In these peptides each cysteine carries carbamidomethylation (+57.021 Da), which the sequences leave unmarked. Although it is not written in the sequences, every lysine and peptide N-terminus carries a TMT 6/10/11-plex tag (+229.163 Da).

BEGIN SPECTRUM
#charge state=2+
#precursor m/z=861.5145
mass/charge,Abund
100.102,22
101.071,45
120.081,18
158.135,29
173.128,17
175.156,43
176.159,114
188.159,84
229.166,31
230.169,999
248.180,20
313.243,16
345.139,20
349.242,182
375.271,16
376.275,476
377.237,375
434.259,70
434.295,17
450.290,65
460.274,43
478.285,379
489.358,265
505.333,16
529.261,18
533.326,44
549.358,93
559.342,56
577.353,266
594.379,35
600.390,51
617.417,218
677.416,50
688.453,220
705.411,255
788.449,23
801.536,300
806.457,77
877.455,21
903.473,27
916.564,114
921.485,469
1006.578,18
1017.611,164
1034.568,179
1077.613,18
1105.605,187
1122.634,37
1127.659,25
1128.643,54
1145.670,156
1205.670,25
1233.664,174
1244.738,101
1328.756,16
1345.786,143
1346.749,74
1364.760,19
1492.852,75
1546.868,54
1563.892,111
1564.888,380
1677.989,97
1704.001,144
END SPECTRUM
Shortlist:
* FTVQTDLAQLK (confidence 99%)
Monoisotopic mass: 1721.0129 Da | Precursor mass error: +0.9 ppm | Share of listed intensity explained: 81% | Bonds covered: 10 of 10 | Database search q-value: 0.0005 | Order not shown by the fragments: none
Ions assigned: 230.17 tag ion; 376.28 y_1; 921.49 b_6; 478.29 b_2; 377.24 b_1; 801.54 y_5; 577.35 b_3; 489.36 y_2; 705.41 b_4; 688.45 y_4; 617.42 y_3; 1105.61 b_8; 349.24 a_1; 1034.57 b_7; 1233.66 b_9; 1017.61 y_7; 1145.67 y_8; 1345.79 y_10; 916.56 y_6; 1244.74 y_9; 549.36 a_3; 806.46 b_5; 1346.75 b_10; 450.29 a_2; 559.34 b_3-H2O; 1128.64 y_8-NH3; 600.39 y_3-NH3; 677.42 a_4; 101.07 immonium Q; 460.27 b_2-H2O; 903.47 b_6-H2O; 1127.66 y_8-H2O; 1205.67 a_9; 788.45 b_5-H2O; 345.14 internal QTD; 1006.58 a_7; 120.08 immonium F; 1077.61 a_8

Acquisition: The sample was obtained from Nematostella vectensis. Experimental condition: material: decellularized mesoglea (extracellular matrix). Proteolysis was carried out with trypsin. Measurements were performed with Q Exactive as the instrument.